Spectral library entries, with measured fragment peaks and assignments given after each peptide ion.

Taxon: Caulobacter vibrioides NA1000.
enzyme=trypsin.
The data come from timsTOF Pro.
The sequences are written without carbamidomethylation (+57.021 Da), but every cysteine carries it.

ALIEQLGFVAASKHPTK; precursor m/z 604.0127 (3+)
243.134 62 int IE
298.215 91 b3
311.481 26
319.179 33
325.191 36
345.214 181 y3
364.228 26
371.194 105 int IEQ
409.247 26 b4-H2O
418.259 34
420.243 37 y8(2+)
428.256 27
429.208 47
463.263 48
470.276 39
482.271 53 y4
484.283 38
522.628 33
529.283 27
533.271 37
541.299 31
556.316 27
557.269 35
558.255 38
560.623 30
562.818 44 y11-H2O(2+)
575.284 61
576.326 33
580.668 42
581.292 37
594.343 26
619.847 58 y12-NH3(2+)
628.352 46
628.365 195 y12(2+)
656.343 40
668.396 52 b6
683.389 115 y13-H2O(2+)
685.905 30
688.364 51
697.400 107 y6
745.391 32
749.904 70
768.437 218 y7
787.432 57
811.449 53
813.455 434 y15(2+)
814.973 51
821.464 39 y8-H2O
839.475 169 y8
870.000 26 y16(2+)
938.541 128 y9
1085.627 30
1142.620 67
1142.633 427 y11
1338.689 48
1347.719 68
1366.755 158 y13-NH3
1383.772 506 y13
1476.790 69
1494.802 256 y14-H2O
1512.817 999 y14
1607.913 47
1625.903 227 y15
1627.906 211
Match confidence: near certain

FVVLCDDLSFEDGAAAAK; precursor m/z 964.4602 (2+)
218.154 56 y2
219.146 111 a2
247.142 590 b2
277.069 69
289.187 190 y3
290.195 77
291.191 63
319.124 56
346.212 999 b3
360.221 246 y4
384.106 65
387.194 70
391.090 236 int CDD
431.298 144
432.305 149
444.260 69
453.206 62
457.203 54
459.297 526 b4
488.213 95
488.274 69
488.288 102 y6
504.173 220 int LCDD
506.240 79
520.255 162
563.300 68
575.247 65
589.230 59
590.790 58
591.195 71
599.242 67
603.310 308 y7
607.239 117
617.260 212
619.335 77 b5
620.320 111
686.284 112
717.341 74
723.803 58
726.808 83 y14-NH3(2+)
732.354 626 y8
735.309 56 y14(2+)
735.364 85
775.354 62
832.370 95 y16-H2O(2+)
837.336 84
842.389 140
849.385 456 b7
855.868 72
863.392 115
879.419 396 y9
923.934 62
956.428 81
962.455 98 b8
966.448 767 y10
1067.039 84
1079.544 105 y11
1194.569 139 y12
1309.597 204 y13
1469.636 368 y14
1582.707 500 y15
1926.900 978
1929.004 201
1929.014 191
Match confidence: near certain